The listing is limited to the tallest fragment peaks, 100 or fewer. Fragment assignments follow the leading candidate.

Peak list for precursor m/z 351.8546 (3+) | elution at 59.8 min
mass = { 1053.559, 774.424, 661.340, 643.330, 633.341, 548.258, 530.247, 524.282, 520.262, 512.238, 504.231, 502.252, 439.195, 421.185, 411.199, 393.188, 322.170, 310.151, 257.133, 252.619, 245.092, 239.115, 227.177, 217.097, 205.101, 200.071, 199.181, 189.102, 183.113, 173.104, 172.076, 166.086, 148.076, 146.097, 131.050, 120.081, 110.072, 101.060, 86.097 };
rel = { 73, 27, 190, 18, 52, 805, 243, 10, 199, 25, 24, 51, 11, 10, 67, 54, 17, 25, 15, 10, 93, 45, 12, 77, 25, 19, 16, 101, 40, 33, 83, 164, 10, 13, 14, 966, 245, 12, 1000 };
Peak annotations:
| m/z | ion |
|---|---|
| 86.097 | imm(L/I) |
| 110.072 | imm(H) |
| 120.081 | imm(F) |
| 148.076 | y_1-H2O+ |
| 166.086 | y_1+ |
| 199.181 | int(IL-CO) |
| 227.177 | int(IL) |
| 239.115 | b_2+ |
| 310.151 | b_3+ |
| 322.170 | b_6-H2O++ |
| 393.188 | b_4-H2O+ |
| 411.199 | b_4+ |
| 520.262 | a_5+ |
| 530.247 | b_5-H2O+ |
| 548.258 | b_5+ |
| 643.330 | b_6-H2O+ |
| 661.340 | b_6+ |
| 774.424 | b_7+ |
Best candidate: HTATHILNF
Confidence: 0.99
Modified residues: none
Monoisotopic mass: 1052.5403 Da
Mass error: +1.6 ppm
Explained intensity: 84%
Bonds covered: 7 of 8
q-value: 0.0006
Species: Homo sapiens
Neutral mass: 1052.542 Da
Stretches of unproven order: H1-T2

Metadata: Sample: Homo sapiens. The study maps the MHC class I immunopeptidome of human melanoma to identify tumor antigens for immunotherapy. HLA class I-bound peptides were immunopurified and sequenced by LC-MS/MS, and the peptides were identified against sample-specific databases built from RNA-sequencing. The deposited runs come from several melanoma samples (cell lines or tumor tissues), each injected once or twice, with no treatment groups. Sample details: extract: MHC class I immunoprecipitated peptides. The workflow contained no protease digestion step. Tandem mass spectra were obtained on orbitrap.